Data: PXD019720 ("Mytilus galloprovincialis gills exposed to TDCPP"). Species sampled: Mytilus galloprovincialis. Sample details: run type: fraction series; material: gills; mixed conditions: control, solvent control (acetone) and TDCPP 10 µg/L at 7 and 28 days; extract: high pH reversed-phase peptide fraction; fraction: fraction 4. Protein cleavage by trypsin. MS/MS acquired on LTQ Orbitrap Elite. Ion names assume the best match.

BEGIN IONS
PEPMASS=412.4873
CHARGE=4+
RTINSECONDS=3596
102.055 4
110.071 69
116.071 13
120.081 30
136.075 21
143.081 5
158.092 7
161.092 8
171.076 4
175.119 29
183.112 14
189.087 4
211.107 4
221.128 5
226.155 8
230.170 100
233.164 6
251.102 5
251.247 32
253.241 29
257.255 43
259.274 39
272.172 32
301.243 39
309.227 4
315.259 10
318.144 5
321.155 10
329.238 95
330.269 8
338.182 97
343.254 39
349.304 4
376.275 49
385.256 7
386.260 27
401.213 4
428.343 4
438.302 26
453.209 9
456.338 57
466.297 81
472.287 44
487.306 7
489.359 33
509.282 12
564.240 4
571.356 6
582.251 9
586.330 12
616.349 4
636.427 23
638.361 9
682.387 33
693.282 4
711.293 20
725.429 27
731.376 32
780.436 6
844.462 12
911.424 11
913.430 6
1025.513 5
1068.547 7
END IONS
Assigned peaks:
| m/z | ion |
|---|---|
| 175.119 | y1 |
| 338.182 | y2 |
| 453.209 | y3 |
| 582.251 | y4 |
| 711.293 | y5 |
| 1068.547 | y6 |
| 329.238 | b1 |
| 466.297 | b2 |
| 158.092 | y1-NH3 |
| 321.155 | y2-NH3 |
| 564.240 | y4-H2O |
| 693.282 | y5-H2O |
| 301.243 | a1 |
| 438.302 | a2 |
| 616.349 | internal K[TMT6plex]EE |
| 731.376 | internal K[TMT6plex]EED |
| 102.055 | immonium E |
| 110.071 | immonium H |
| 136.075 | immonium Y |
| 230.170 | whole tag |
Interpretation: [TMT6plex]-VHIK[TMT6plex]EEDYR - secure, 99%
PTMs: a TMT 6/10/11-plex tag on the N-terminus and a TMT 6/10/11-plex tag on K4
Theoretical neutral mass: 1645.9194 Da
Error: +0.5 ppm
Cleavages seen: 8 of 8
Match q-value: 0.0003
Order not shown by the fragments: none